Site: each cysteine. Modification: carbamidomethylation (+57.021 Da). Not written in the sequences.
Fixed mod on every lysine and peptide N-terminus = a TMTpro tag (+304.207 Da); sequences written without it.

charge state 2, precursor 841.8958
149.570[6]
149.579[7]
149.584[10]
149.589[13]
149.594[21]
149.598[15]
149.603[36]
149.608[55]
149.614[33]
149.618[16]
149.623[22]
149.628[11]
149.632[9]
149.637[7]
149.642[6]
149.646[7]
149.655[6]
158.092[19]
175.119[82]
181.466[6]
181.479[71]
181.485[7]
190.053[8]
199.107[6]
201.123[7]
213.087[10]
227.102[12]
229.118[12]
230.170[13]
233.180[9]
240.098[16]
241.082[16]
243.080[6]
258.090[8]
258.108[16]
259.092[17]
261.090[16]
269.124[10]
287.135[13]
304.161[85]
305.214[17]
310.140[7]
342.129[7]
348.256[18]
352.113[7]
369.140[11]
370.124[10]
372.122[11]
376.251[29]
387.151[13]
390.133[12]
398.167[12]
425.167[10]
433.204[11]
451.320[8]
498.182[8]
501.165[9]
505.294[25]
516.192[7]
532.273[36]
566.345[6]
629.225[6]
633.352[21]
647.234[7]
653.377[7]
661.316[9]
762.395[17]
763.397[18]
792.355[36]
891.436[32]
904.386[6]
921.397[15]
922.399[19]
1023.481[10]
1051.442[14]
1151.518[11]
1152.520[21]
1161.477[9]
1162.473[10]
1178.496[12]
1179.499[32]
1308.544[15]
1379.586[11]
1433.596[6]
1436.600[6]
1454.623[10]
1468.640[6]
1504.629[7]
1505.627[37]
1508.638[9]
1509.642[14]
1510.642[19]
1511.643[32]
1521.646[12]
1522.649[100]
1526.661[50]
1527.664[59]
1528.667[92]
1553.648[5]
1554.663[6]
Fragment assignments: 175.119 -> y1, 304.161 -> y2, 433.204 -> y3, 532.273 -> y4, 661.316 -> y5, 792.355 -> y6, 921.397 -> y7, 1178.496 -> y9, 376.251 -> b1, 505.294 -> b2, 633.352 -> b3, 762.395 -> b4, 891.436 -> b5, 1151.518 -> b7, 158.092 -> y1-17, 287.135 -> y2-17, 1161.477 -> y9-17, 348.256 -> a1, 369.140 -> EQE-18 internal, 372.122 -> EEM-18 internal, 387.151 -> EQE internal, 390.133 -> EEM internal, 516.192 -> EQEE internal, 305.214 -> intact tag, 1162.473 -> y9-17 iso1
Call: AEQEEMEVEER 99%
Monoisotopic mass: 1681.7790 Da; Error: -1.1 ppm; Explained intensity: 31%; Cleavages seen: 10 of 10; Neutral mass: 1681.777 Da

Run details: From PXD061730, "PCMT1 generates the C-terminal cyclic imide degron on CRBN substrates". Species listed for the study: Homo sapiens and Mus musculus. Experimental condition: run type: fraction series; material: hippocampus; tmt channels: wild type and Crbn knockout mice (4 each); fraction: 4. Digest: trypsin. The instrument in this experiment was Orbitrap Eclipse; ions were fragmented by HCD.